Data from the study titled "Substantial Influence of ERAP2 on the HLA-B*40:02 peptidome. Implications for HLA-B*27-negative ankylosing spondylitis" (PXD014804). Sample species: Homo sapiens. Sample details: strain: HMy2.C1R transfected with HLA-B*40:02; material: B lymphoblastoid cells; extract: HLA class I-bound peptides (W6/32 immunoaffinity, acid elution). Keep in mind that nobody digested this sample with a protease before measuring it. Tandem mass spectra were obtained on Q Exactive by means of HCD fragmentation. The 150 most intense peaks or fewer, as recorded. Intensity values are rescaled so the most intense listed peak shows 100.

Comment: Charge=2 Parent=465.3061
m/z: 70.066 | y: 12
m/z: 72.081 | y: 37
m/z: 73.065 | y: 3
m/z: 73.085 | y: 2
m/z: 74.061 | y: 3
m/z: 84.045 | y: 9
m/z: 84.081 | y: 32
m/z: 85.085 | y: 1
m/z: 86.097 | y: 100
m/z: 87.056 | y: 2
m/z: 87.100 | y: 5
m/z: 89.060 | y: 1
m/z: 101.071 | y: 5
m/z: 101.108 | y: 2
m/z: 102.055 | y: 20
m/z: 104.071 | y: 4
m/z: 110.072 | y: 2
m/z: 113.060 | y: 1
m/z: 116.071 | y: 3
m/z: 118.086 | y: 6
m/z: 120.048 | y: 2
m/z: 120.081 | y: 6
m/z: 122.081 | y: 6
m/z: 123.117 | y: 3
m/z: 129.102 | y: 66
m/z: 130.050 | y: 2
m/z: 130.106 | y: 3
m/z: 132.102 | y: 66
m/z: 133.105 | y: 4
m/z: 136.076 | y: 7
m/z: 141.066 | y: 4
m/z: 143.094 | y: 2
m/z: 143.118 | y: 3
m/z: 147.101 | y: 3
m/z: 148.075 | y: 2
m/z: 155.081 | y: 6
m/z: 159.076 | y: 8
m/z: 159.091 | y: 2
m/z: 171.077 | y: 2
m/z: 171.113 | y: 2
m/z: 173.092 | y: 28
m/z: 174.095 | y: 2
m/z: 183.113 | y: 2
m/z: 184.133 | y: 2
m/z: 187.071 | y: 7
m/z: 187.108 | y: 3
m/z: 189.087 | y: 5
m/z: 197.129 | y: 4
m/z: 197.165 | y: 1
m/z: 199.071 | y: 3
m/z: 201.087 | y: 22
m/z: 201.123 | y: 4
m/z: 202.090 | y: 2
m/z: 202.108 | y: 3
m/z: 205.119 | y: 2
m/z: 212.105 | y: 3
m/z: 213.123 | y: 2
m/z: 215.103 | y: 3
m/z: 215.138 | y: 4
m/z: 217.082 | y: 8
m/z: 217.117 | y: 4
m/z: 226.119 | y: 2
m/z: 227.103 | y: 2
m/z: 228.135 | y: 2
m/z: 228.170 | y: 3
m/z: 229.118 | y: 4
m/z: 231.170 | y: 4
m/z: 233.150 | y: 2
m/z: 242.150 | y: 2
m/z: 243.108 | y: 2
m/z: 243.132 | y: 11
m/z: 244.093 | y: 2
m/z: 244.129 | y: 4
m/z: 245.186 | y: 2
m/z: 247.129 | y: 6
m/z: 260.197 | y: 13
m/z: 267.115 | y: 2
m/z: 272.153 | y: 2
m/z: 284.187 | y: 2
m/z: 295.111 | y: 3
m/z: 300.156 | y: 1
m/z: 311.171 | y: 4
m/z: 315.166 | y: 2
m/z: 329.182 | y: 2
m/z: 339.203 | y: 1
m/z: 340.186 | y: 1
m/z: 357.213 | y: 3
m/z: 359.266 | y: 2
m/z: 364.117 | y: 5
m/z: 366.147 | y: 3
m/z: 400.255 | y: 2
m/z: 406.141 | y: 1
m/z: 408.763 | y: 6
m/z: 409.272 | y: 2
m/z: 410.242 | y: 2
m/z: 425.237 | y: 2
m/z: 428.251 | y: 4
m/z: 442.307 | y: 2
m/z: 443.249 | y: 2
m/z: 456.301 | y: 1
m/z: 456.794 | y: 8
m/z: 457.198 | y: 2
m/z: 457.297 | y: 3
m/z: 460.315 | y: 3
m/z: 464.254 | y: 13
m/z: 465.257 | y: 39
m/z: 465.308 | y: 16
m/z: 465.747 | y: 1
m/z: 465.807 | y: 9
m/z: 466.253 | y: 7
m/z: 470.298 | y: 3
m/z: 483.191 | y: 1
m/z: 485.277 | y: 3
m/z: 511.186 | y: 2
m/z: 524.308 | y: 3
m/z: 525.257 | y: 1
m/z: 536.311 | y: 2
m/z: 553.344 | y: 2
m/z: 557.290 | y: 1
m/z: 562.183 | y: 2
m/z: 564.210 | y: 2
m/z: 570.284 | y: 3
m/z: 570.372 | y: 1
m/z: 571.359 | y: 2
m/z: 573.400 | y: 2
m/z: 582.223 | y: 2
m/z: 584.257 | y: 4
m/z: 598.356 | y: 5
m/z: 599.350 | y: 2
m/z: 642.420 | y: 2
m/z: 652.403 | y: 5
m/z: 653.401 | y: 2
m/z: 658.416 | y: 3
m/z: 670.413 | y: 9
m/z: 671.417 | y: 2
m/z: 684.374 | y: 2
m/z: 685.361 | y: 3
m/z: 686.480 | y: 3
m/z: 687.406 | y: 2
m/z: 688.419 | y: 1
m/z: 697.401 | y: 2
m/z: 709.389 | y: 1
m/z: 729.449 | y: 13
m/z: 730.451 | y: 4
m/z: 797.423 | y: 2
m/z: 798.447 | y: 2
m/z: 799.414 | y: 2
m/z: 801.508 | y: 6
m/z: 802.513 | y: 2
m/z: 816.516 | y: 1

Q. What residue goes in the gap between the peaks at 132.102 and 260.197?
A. Observed 128.095, residue mass 128.095, matched to lysine (K).

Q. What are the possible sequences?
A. KDLLTVKL 99%

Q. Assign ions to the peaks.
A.
* 72.081 = V immonium
* 73.085 = V immonium iso1
* 74.061 = T immonium
* 84.081 = K-17 immonium
* 85.085 = K-17 immonium iso1
* 86.097 = L/I immonium
* 87.100 = L/I immonium iso1
* 101.108 = a(1)
* 132.102 = y(1)
* 133.105 = y(1) iso1
* 226.119 = b(2)-18
* 227.103 = b(2)-17
* 244.129 = b(2)
* 260.197 = y(2)
* 339.203 = b(3)-18
* 340.186 = b(3)-17
* 357.213 = b(3)
* 359.266 = y(3)
* 442.307 = y(4)-18
* 443.249 = internal DLLT
* 456.301 = precursor-18^2
* 456.794 = precursor-17^2
* 457.297 = precursor-17^2 iso1
* 460.315 = y(4)
* 465.308 = precursor^2
* 465.807 = precursor^2 iso1
* 470.298 = b(4)
* 573.400 = y(5)
* 642.420 = a(6)
* 652.403 = b(6)-18
* 653.401 = b(6)-18 iso1
* 670.413 = b(6)
* 671.417 = b(6) iso1
* 686.480 = y(6)
* 801.508 = y(7)
* 802.513 = y(7) iso1